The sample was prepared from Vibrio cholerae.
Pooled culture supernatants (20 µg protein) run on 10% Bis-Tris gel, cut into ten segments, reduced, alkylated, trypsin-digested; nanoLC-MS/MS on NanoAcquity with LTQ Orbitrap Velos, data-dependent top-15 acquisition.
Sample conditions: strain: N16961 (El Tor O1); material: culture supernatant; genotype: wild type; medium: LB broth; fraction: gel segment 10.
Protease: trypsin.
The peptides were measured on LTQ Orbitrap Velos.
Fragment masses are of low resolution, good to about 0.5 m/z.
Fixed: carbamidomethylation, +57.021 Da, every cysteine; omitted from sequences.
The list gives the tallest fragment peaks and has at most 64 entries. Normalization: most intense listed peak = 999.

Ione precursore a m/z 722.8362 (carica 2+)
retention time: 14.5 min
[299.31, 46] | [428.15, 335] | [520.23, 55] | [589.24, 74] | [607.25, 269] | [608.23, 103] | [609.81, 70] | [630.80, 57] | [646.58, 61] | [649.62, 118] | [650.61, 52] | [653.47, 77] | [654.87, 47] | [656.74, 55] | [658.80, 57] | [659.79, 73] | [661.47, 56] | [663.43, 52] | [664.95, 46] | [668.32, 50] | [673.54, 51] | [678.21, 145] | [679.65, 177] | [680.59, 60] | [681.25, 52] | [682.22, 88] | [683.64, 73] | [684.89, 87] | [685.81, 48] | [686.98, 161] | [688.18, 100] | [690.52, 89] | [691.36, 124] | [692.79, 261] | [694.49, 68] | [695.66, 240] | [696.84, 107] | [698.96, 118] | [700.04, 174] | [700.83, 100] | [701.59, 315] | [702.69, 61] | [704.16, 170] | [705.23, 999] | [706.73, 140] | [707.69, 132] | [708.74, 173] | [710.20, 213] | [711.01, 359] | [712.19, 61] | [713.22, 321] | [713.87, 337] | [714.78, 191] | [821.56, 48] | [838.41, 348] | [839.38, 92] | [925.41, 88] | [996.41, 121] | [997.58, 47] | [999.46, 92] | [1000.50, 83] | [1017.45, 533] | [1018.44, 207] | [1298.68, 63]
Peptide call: LNAEPQNASASNTQ (almost certain, 99%)
PTMs: none; Calculated mass: 1443.6590 Da; Error: -0.8 ppm; Cleavages seen: 6 of 13; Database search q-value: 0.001; Measured neutral mass: 1443.658 Da
Annotated peaks:
[299.31, 46] unassigned | [428.15, 335] b4 | [520.23, 55] y5 | [589.24, 74] y6-H2O | [607.25, 269] y6 | [608.23, 103] y6 isotope | [609.81, 70] unassigned | [630.80, 57] unassigned | [646.58, 61] unassigned | [649.62, 118] unassigned | [650.61, 52] unassigned | [653.47, 77] unassigned | [654.87, 47] unassigned | [656.74, 55] unassigned | [658.80, 57] unassigned | [659.79, 73] unassigned | [661.47, 56] unassigned | [663.43, 52] unassigned | [664.95, 46] unassigned | [668.32, 50] unassigned | [673.54, 51] unassigned | [678.21, 145] y7 | [679.65, 177] unassigned | [680.59, 60] unassigned | [681.25, 52] unassigned | [682.22, 88] unassigned | [683.64, 73] unassigned | [684.89, 87] unassigned | [685.81, 48] unassigned | [686.98, 161] unassigned | [688.18, 100] unassigned | [690.52, 89] unassigned | [691.36, 124] unassigned | [692.79, 261] unassigned | [694.49, 68] unassigned | [695.66, 240] unassigned | [696.84, 107] unassigned | [698.96, 118] unassigned | [700.04, 174] unassigned | [700.83, 100] unassigned | [701.59, 315] unassigned | [702.69, 61] unassigned | [704.16, 170] unassigned | [705.23, 999] unassigned | [706.73, 140] unassigned | [707.69, 132] unassigned | [708.74, 173] unassigned | [710.20, 213] unassigned | [711.01, 359] unassigned | [712.19, 61] unassigned | [713.22, 321] unassigned | [713.87, 337] precursor-H2O²⁺ | [714.78, 191] unassigned | [821.56, 48] unassigned | [838.41, 348] b8 | [839.38, 92] b8 isotope | [925.41, 88] b9 | [996.41, 121] b10 | [997.58, 47] b10 isotope | [999.46, 92] y10-H2O | [1000.50, 83] unassigned | [1017.45, 533] y10 | [1018.44, 207] y10 isotope | [1298.68, 63] b13